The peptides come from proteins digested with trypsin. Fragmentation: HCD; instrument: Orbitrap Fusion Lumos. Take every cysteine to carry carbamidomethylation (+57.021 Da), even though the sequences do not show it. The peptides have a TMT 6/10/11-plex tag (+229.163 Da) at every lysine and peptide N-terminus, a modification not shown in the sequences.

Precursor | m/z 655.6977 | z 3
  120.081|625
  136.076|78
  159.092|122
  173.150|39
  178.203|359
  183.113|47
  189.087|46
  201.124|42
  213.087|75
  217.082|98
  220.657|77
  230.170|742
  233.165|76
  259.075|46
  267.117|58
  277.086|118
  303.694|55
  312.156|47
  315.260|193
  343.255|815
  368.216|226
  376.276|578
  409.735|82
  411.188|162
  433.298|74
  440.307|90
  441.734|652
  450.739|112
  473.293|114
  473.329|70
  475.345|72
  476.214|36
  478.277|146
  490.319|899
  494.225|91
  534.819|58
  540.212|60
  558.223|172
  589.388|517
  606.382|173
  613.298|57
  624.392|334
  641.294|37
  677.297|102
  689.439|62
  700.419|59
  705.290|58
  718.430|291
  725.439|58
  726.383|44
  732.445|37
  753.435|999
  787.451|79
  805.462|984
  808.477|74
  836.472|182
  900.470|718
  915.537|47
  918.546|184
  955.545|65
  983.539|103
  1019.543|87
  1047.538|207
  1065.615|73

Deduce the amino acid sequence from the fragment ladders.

At charge 3+, a precursor m/z of 655.6977 gives a neutral mass of 1964.071 Da.

y series, C-terminal residue first, counted from water plus a proton (19.018):
y1 376.276: +357.258 = K(+229.16)
y2 490.319: +114.043 = N
y3 589.388: +99.069 = V
y4 718.430: +129.042 = E
y5 805.462: +87.032 = S
y6 918.546: +113.084 = L/I
y7 1065.615: +147.069 = F
Remaining mass between the last y ion and MH+: 899.46 = a gap, not read here

Starting from a proton (1.007), the b series reads from the N-terminus:
b1 343.255: +342.248 = L/I with the terminal +229.16
b2 440.307: +97.052 = P
b4 624.392: +184.085 = possibly P + S (order not shown)
b5 753.435: +129.043 = E
b6 900.470: +147.035 = M(+15.99)
b7 1047.538: +147.068 = F

Sequence with mass gaps: LP{184.085}EM[Oxidation]FLSEVNK. Any L could be I.

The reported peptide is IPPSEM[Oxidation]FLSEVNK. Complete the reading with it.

The gap of 184.085 is PS, calculated 184.085.
Peptide mass: 1964.069 Da (calculated).

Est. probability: 0.99
Labelled peaks:
120.081: imm. F
183.113: LS-H2O internal
189.087: SE-CO internal
201.124: LS internal
217.082: SE internal
230.170: tag ion
259.075: EM[Oxidation]-H2O internal
277.086: EM[Oxidation] internal
315.260: a1
343.255: b1
376.276: y1
411.188: PPSE internal
440.307: b2
473.293: y2-NH3
490.319: y2
558.223: PPSEM[Oxidation] internal
589.388: y3
606.382: b4-H2O
624.392: b4
700.419: y4-H2O
705.290: PPSEM[Oxidation]F internal
718.430: y4
725.439: a5
753.435: b5
787.451: y5-H2O
805.462: y5
836.472: b6-CH4SO
900.470: b6
918.546: y6
983.539: b7-CH4SO
1019.543: a7
1047.538: b7
1065.615: y7